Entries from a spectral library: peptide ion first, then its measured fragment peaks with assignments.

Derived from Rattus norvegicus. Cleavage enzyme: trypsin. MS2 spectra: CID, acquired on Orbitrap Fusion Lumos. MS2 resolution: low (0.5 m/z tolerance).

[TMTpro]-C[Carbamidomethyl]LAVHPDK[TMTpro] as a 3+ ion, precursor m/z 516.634
332.29[2749] <y3^2>
388.42[439]
391.82[948] <y4-18^2>
400.72[1351] <y4^2>
415.08[293]
429.28[1611]
429.96[578]
436.35[268]
443.35[6553] <b5^2>
450.27[570] <y5^2>
451.36[3518] <y1>
452.43[550] <y1+i>
455.78[274]
481.38[397]
484.07[349]
484.94[403]
485.99[418]
487.51[292]
490.38[515]
491.25[333]
491.91[287]
495.18[428]
496.29[2163]
498.56[292]
499.55[553]
501.73[727]
502.41[2458]
504.91[1155]
505.85[306]
507.55[811]
508.46[671]
509.94[287]
510.79[1138] <precursor-18^3>
527.75[1031]
538.57[288]
549.31[567]
558.54[411]
566.44[1037] <y2>
572.89[760]
578.37[421] <b2>
580.44[356]
631.98[289]
633.14[506]
634.98[295]
635.95[439]
636.98[435]
649.44[1749] <b3>
650.44[390] <b3+i>
662.45[359]
663.43[10000] <y3>
664.44[2322] <y3+i>
666.60[295]
694.17[2429]
695.06[2583]
696.15[2612]
697.11[1801]
697.97[454]
709.39[336]
710.53[266]
748.45[6616] <b4>
749.44[2018] <b4+i>
750.50[275]
885.52[1081] <b5>
886.49[309] <b5+i>
Reliability: secure, 99%

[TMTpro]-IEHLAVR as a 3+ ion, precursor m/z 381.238
110.19[677] <Imm-H>
175.15[662] <y1>
211.29[354]
251.29[369]
267.21[454]
274.20[587] <y2>
283.17[565]
293.21[431]
298.32[2622] <y5^2>
305.29[353]
311.21[737]
312.18[345]
313.92[825]
322.41[481]
323.31[839]
324.47[446]
325.22[332]
326.66[349]
328.61[715]
332.64[1203]
333.65[382]
335.09[644]
337.16[335]
342.26[378]
342.87[10000] <b3^2>
345.28[6431] <y3>
346.25[1069]
350.46[420]
353.30[949]
357.96[609]
359.52[461]
360.66[669]
363.24[3462]
364.12[467]
364.99[331]
366.91[729]
369.87[349]
371.46[500]
372.50[3589]
373.53[385]
375.35[2290] <precursor-18^3>
399.34[1577] <b4^2>
401.36[334]
418.38[1471] <b1>
434.97[1008] <b5^2>
442.36[462]
451.38[1835]
452.42[663]
458.32[6118] <y4>
459.37[1153] <y4+i>
485.00[410]
488.36[405]
489.39[645]
490.52[659]
491.56[1190]
492.74[775]
493.52[986]
515.35[572]
533.34[359]
547.40[4719] <b2>
548.34[748] <b2+i>
595.40[801] <y5>
601.41[386]
684.45[1042] <b3>
Reliability: probable, 95%
Not ruled out: [TMTpro]-LEHLAVR, outside chance, 5%

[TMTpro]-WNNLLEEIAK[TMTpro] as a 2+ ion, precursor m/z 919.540
451.36[4358] <y1>
460.20[1323]
491.32[1315] <b1>
522.42[4373] <y2>
635.47[2472] <y3>
664.01[1954]
719.40[2097] <b3>
744.46[2751]
764.55[2998] <y4>
803.40[1615]
804.43[3003]
821.51[3232]
832.47[5132] <b4>
833.56[1344] <b4+i>
834.63[2065]
840.02[1935]
846.30[1555]
855.17[2607]
857.43[3386]
858.68[3770]
868.30[2091]
870.76[1365]
875.59[1737] <y5-18>
877.11[3286]
884.56[2032]
885.48[1777]
887.41[1560]
889.13[1782]
891.27[2074]
892.63[1758]
893.56[4844] <y5>
894.52[2460] <y5+i>
896.66[1534]
897.83[4001]
898.89[2107]
901.70[5137]
902.67[1360]
907.70[1561]
910.85[10000] <precursor-18^2>
945.61[3638] <b5>
981.53[2991]
1003.94[2118]
1006.56[3418] <y6>
1034.47[1885]
1074.60[3394] <b6>
1075.66[1464] <b6+i>
1119.76[1364] <y7>
1180.60[1302]
1203.62[3933] <b7>
1233.75[1406] <y8>
1316.74[4548] <b8>
1317.80[1497] <b8+i>
1347.79[2522] <y9>
1378.80[1688]
1387.77[3848] <b9>
1388.71[1348] <b9+i>
1676.85[2290]
1677.86[5298]
1678.83[4104]
1679.84[2729]
1680.86[3462]
1681.88[3948]
1682.90[2993]
1683.87[2854]
Reliability: secure, 99%

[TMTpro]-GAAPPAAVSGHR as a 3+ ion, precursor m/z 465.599
301.26[2695]
313.96[629] <y6^2>
349.58[1455]
350.23[1058]
369.24[1505] <y3>
370.28[972]
380.82[2754]
384.11[617]
385.41[4436] <b6^2>
398.36[572]
408.61[1142]
409.36[632]
420.93[3911] <b7^2>
421.94[1682]
430.32[710]
431.02[1134]
433.39[1320] <b2>
434.34[872]
435.99[880]
437.99[3704]
439.18[687]
440.33[530]
444.64[2097]
445.29[806]
446.24[5010] <y9^2>
446.93[6118]
448.35[1814]
449.29[1985]
450.49[5991]
451.32[1096]
451.92[1300]
453.03[560]
454.08[1512]
454.94[1520]
456.48[5889] <y4>
457.35[6533]
458.31[546]
460.00[2910]
504.34[10000] <b3>
505.30[3108] <b3+i>
555.38[1478] <y5>
556.40[1113]
601.38[676] <b4>
611.45[656]
618.50[1665]
619.63[1292]
620.65[1429]
626.39[1414] <y6>
627.33[858]
660.44[844]
697.42[839] <y7>
698.42[731]
769.49[1019] <b6>
770.40[1880]
771.46[1792]
772.43[911]
773.47[955]
774.45[1537]
775.47[1165]
776.49[874]
794.47[1553] <y8>
795.47[1725]
816.47[1282]
841.49[546]
Reliability: secure, 99%